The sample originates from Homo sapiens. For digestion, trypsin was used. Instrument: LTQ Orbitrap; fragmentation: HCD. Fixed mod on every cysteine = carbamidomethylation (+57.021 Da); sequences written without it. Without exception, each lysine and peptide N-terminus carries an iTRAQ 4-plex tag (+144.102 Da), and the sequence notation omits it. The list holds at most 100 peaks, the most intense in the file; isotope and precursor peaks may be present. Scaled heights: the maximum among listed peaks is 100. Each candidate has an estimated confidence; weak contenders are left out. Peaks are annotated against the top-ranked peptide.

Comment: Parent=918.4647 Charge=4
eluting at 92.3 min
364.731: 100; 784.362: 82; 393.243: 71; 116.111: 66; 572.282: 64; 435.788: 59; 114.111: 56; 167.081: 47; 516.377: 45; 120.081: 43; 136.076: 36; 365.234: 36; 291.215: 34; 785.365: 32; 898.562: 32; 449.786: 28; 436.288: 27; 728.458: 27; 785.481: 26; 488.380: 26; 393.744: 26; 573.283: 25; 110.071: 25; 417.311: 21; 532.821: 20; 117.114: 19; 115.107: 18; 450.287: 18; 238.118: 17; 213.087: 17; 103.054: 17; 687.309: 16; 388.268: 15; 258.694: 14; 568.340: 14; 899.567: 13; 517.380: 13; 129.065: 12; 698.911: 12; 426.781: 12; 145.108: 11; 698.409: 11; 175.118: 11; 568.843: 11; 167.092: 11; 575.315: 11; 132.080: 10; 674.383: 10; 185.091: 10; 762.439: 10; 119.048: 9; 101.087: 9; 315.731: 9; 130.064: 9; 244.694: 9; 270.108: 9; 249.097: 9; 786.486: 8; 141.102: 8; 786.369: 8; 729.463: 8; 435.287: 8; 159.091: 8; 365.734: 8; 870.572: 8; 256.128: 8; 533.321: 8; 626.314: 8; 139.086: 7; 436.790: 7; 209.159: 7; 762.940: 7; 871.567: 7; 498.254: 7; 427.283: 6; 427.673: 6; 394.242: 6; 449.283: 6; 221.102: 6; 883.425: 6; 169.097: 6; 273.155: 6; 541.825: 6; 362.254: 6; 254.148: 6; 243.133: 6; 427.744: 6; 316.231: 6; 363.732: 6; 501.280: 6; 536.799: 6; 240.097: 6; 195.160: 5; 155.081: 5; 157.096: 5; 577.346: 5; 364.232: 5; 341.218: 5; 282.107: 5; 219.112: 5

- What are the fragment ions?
  m/z 110.071: imm H
m/z 114.111: tag reporter
m/z 115.107: tag reporter
m/z 116.111: tag reporter
m/z 117.114: tag reporter
m/z 120.081: imm F
m/z 136.076: imm Y
m/z 145.108: cleaved tag
m/z 157.096: PS-CO internal
m/z 167.081: PS-H2O internal
m/z 175.118: y1
m/z 185.091: PS internal
m/z 209.159: b1(2+)
m/z 213.087: PD internal
m/z 238.118: PSA-H2O internal
m/z 243.133: y3(2+)
m/z 256.128: PSA internal
m/z 258.694: b2(2+)
m/z 270.108: PDG internal
m/z 364.731: b4(2+)
m/z 365.234: b4(2+)+i
m/z 365.734: b4(2+)+2i
m/z 393.243: b5(2+)
m/z 393.744: b5(2+)+i
m/z 394.242: b5(2+)+2i
m/z 417.311: b1
m/z 449.786: b6(2+)
m/z 450.287: b6(2+)+i
m/z 488.380: a2
m/z 498.254: PSALE internal
m/z 516.377: b2
m/z 517.380: b2+i
m/z 532.821: b8-H2O(2+)
m/z 533.321: b8-H2O(2+)+i
m/z 541.825: b8(2+)
m/z 568.340: b9-H2O(2+)
m/z 568.843: b9-H2O(2+)+i
m/z 572.282: y4
m/z 573.283: y4+i
m/z 577.346: b9(2+)
m/z 626.314: PSALEQ internal
m/z 687.309: y5
m/z 698.409: b11(2+)
m/z 698.911: b11(2+)+i
m/z 728.458: b4
m/z 729.463: b4+i
m/z 762.439: b12(2+)
m/z 762.940: b12(2+)+i
m/z 784.362: y6
m/z 785.365: y6+i
m/z 785.481: b5
m/z 786.369: y6+2i
m/z 786.486: b5+i
m/z 870.572: a6
m/z 883.425: y7
m/z 898.562: b6
m/z 899.567: b6+i

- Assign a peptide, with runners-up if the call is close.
  KVPDGLPSALEQLYMEHNNVYTVPDSYFR
Conf.: very high

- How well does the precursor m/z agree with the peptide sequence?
  Referenced to the computed m/z of 918.4668, the error is -2.3 ppm.

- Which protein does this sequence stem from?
  Fibromodulin (FMOD, Q06828), residues 237 to 265.